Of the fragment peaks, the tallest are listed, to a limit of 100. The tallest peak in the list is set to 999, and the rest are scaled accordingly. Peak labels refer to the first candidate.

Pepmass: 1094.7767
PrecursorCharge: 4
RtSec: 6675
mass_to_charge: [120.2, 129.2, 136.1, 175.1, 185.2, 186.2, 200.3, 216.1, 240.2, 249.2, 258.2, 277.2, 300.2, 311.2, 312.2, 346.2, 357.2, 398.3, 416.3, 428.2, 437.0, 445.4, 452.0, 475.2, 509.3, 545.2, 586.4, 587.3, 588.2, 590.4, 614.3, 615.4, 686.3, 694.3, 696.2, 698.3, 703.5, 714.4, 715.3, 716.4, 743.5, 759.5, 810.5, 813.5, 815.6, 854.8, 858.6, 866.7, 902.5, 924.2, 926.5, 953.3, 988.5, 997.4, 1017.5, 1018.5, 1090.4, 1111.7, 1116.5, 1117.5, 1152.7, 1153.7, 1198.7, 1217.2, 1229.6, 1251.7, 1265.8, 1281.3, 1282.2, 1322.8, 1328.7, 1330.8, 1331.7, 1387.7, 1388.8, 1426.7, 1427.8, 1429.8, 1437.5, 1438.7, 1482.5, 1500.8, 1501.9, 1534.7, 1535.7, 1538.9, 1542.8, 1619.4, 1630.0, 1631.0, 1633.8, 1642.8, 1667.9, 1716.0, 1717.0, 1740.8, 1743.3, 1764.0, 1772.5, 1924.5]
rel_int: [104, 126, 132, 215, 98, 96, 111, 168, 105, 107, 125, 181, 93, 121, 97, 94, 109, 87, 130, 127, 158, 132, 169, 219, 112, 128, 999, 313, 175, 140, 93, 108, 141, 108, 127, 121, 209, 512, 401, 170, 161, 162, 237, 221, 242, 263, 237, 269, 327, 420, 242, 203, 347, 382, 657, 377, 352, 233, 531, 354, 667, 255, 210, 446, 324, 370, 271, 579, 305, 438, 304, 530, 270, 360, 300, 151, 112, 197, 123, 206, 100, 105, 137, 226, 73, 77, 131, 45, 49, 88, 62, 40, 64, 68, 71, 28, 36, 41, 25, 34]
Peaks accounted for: [(175.1, "y_1 +R"), (312.2, "y_2 +H"), (475.2, "y_3 +Y"), (590.4, "y_4 +D"), (703.5, "y_5 +L"), (902.5, "y_7 +AQ"), (1017.5, "y_8 +D"), (509.3, "y_8^2"), (1116.5, "y_9 +V"), (1229.6, "y_10 +L"), (615.4, "y_10^2"), (1387.7, "y_12 +SA"), (694.3, "y_12^2"), (1500.8, "y_13 +L"), (815.6, "y_14^2 +Q[Deamidated]"), (1322.8, "y_23^2"), (277.2, "b_2 +FE"), (311.2, "b_5^2 +ESK"), (810.5, "b_14^2"), (1152.7, "b_20^2"), (1217.2, "b_21^2 +E"), (1281.3, "b_22^2 +Q"), (1330.8, "b_23^2 +V"), (1438.7, "b_25^2 +SQ[Deamidated]"), (997.4, "b_26^3 +L"), (1538.9, "b_27^2 +S"), (1631.0, "b_29^2 +AL"), (686.3, "y_5-17"), (813.5, "y_6-18"), (1429.8, "b_25-18^2"), (249.2, "a_2"), (416.3, "y_6^2 or b_7-18^2"), (1090.4, "parent-18^4"), (136.1, "Imm-Y"), (1018.5, "y_8 iso1"), (1117.5, "y_9 iso1"), (1388.8, "y_12 iso1")]
ID: FEESKEVAETSMHNLLETDIEQVSQ[Deamidated]LSALVDAQLDYHR - moderate; or FEESKEVAETSMHNLLETDIEQ[Deamidated]VSQLSALVDAQLDYHR - very low; or FEESKEVAETSMHN[Deamidated]LLETDIEQVSQLSALVDAQLDYHR - very low
Too few site-determining ions to place the modification firmly.
From protein: Endophilin-A2 (SH3GL1, Q99961)
Residues: 190-227
Observed mass: 4375.078 Da

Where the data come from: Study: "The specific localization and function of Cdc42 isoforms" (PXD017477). Sample organism: Homo sapiens. Conditions of this sample: strain: HEK; material: cell lysate; extract: GFP-Trap immunoprecipitation, on-bead trypsin/LysC digest; time: 2 days after transfection. The protease used was trypsin. Instrument used: Orbitrap Fusion. Fragmentation used: HCD. Fragments were measured at unit resolution, so match them within 0.5 m/z.